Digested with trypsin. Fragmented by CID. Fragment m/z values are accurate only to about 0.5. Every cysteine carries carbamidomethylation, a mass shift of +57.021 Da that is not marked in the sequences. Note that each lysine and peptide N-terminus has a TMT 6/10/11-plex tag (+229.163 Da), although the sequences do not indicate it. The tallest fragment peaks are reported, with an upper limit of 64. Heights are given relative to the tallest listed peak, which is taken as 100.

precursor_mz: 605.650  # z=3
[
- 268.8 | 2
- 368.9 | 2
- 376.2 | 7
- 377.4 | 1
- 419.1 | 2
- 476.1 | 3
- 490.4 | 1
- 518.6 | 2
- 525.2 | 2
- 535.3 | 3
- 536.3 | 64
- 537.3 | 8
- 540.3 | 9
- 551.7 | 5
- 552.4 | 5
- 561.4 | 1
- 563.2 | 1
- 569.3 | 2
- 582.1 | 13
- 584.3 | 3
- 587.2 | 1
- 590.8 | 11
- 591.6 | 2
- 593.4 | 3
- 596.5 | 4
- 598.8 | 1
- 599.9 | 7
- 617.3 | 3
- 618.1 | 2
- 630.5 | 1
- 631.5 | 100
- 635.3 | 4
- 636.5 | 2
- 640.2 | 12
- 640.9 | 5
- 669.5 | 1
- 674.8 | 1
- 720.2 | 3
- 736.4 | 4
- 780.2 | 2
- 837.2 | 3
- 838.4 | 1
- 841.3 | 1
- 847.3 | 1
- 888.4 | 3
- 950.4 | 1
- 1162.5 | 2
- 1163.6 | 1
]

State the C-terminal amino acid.
The residue is lysine (K).

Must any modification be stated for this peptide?
No, nothing to report.

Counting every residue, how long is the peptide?
Peptide length = 12 residues.

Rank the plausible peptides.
{"GENSYGLETVCK": 0.99}

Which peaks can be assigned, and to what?
376.2 -> y1, 536.3 -> y2, 268.8 -> y2++, 635.3 -> y3, 736.4 -> y4, 617.3 -> b4, 837.2 -> b6, 419.1 -> b6++, 950.4 -> b7, 540.3 -> b8++, 640.2 -> b10++, 720.2 -> b11++, 582.1 -> b9-H2O++, 631.5 -> b10-H2O++, 590.8 -> b9++ or y8-H2O++, 377.4 -> y1 iso1, 537.3 -> y2 iso1, 636.5 -> y3 iso1, 838.4 -> b6 iso1

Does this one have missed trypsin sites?
None.

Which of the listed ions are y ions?
y1, y2, y3 and y4.

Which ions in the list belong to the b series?
b4, b6, b7, b8, b10 and b11.

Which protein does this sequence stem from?
Phosphatidylinositol-3,5-bisphosphate 3-phosphatase MTMR2 (MTMR2, Q13614), residues 145 to 156.